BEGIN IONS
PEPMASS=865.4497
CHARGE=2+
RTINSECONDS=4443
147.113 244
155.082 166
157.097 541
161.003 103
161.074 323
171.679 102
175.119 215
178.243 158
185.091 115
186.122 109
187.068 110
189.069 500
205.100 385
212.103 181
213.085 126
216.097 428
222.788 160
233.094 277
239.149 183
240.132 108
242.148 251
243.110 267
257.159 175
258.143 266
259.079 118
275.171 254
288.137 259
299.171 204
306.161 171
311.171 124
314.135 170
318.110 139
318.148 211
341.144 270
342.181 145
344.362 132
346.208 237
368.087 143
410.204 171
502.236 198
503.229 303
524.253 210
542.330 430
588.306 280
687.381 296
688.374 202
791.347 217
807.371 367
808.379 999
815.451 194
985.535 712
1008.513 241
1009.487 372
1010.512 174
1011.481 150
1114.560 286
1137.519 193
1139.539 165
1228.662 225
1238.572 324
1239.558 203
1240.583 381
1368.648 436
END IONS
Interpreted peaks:
- y1 +K, 147.113
- y2 +Q, 275.171
- y3 +A, 346.208
- y5 +NQ, 588.306
- y6 +V, 687.381
- y9 +GLQ, 985.535
- b2 +GM, 189.069
- b3 +V, 288.137
- b5 +SQ, 503.229
- y2-H2O, 257.159
- y2-NH3, 258.143
- a2, 161.074
- int GLQ, 299.171
- int MVS, 318.148
Top hit: GMVSQLEGLQVNQAQK (99%)
Monoisotopic mass: 1728.8829 Da; Precursor mass error: +1.1 ppm; Share of listed intensity explained: 27%; Backbone bonds with an ion: 9 of 15; Measured neutral mass: 1728.885 Da; Residues whose order the peaks leave open: G1-M2, S4-Q5, L6-E7, G8-Q10, N12-Q13

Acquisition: The protease used was trypsin. The mass spectrometer used for acquisition was Orbitrap Fusion Lumos.